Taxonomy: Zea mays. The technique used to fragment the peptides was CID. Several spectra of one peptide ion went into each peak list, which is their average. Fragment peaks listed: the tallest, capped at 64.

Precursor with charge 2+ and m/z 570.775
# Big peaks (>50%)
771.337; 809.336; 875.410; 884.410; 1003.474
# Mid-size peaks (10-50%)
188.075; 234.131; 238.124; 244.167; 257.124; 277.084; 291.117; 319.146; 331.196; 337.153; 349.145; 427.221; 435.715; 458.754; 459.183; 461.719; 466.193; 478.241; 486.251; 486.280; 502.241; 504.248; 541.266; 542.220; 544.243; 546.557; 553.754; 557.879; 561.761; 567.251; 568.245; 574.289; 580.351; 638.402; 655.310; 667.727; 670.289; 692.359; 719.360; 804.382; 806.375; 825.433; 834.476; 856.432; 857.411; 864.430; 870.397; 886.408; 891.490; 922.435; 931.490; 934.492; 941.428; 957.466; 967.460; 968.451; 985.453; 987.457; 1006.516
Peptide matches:
  HQAETFGLTH: very high
Elemental formula: C50H73N15O16 | Share of listed intensity explained: 47% | Bond coverage: 9 of 9 | Order taken from the database: none
Fragment ions: 257.12 -> y2; 427.22 -> y4; 574.29 -> y5; 804.38 -> y7; 875.41 -> y8; 1003.47 -> y9; 502.24 -> y9^2; 337.15 -> b3; 466.19 -> b4; 567.25 -> b5; 771.34 -> b7; 884.41 -> b8; 985.45 -> b9; 857.41 -> y8-H2O; 319.15 -> b3-H2O; 349.15 -> b6-NH3^2; 967.46 -> b9-H2O; 968.45 -> b9-NH3; 238.12 -> a2; 957.47 -> a9; 561.76 -> p-H2O^2; 568.25 -> b5 iso1